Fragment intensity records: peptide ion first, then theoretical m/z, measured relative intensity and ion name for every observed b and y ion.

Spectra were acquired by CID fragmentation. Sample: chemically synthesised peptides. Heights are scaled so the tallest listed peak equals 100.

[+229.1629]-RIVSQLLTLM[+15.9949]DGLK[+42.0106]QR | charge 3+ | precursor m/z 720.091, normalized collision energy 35
[1253.814] 3 (b9)
[1232.667] 3 (y10)
[1140.730] 6 (b8)
[1119.583] 14 (y9)
[1039.682] 15 (b7)
[1018.535] 12 (y8)
[992.577] 10 (b15++)
[928.547] 22 (b14++)
[926.598] 12 (b6)
[905.451] 31 (y7)
[843.495] 22 (b13++)
[830.459] 6 (y14++)
[813.514] 9 (b5)
[786.953] 3 (b12++)
[780.924] 1 (y13++)
[758.416] 100 (y6)
[737.408] 1 (y12++)
[700.928] 47 (b10++)
[685.456] 2 (b4)
[673.379] 2 (y11++)
[643.389] 72 (y5)
[627.411] 59 (b9++)
[616.837] 3 (y10++)
[598.424] 5 (b3)
[586.367] 7 (y4)
[570.869] 87 (b8++)
[560.295] 3 (y9++)
[520.345] 35 (b7++)
[509.771] 5 (y8++)
[499.355] 2 (b2)
[473.283] 21 (y3)
[463.803] 22 (b6++)
[453.229] 5 (y7++)
[407.261] 16 (b5++)
[386.271] 2 (b1)
[343.232] 2 (b4++)
[303.178] 9 (y2)
[299.716] 2 (b3++)

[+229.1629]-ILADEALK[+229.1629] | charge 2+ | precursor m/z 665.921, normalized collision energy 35
[988.588] 81 (y7)
[955.566] 26 (b7)
[875.504] 50 (y6)
[842.482] 30 (b6)
[804.466] 36 (y5)
[771.445] 31 (b5)
[689.440] 87 (y4)
[642.402] 100 (b4)
[560.397] 36 (y3)
[527.375] 23 (b3)
[489.360] 22 (y2)
[456.338] 35 (b2)
[376.276] 37 (y1)
[343.254] 41 (b1)

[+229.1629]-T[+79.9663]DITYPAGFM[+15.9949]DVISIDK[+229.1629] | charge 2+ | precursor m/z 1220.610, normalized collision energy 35
[1915.008] 16 (y15)
[1801.924] 16 (y14)
[1749.801] 9 (b13)
[1700.877] 19 (y13)
[1636.717] 9 (b12)
[1537.648] 100 (b11)
[1440.761] 6 (y11)
[1422.621] 6 (b10)
[1369.724] 25 (y10)
[1312.702] 6 (y9)
[1275.586] 9 (b9)
[1165.634] 25 (y8)
[1128.518] 22 (b8)
[1071.496] 37 (b7)
[1018.598] 31 (y7)
[1015.521] 12 (y16++)
[1000.459] 16 (b6)
[958.008] 16 (y15++)
[903.571] 69 (y6)
[901.466] 12 (y14++)
[850.942] 12 (y13++)
[804.503] 19 (y5)
[769.410] 9 (y12++)
[740.343] 3 (b4)
[720.884] 16 (y11++)
[691.419] 28 (y4)
[685.365] 6 (y10++)
[639.295] 19 (b3)
[604.387] 3 (y3)
[583.320] 3 (y8++)
[526.211] 22 (b2)
[491.303] 9 (y2)
[411.184] 19 (b1)
[376.276] 41 (y1)

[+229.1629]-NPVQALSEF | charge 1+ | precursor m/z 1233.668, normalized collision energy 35
[1068.589] 96 (b8)
[939.546] 52 (b7)
[890.462] 15 (y8)
[852.514] 100 (b6)
[739.430] 75 (b5)
[694.341] 2 (y6)
[668.393] 52 (b4)
[540.334] 22 (b3)
[441.266] 5 (b2)
[344.213] 4 (b1)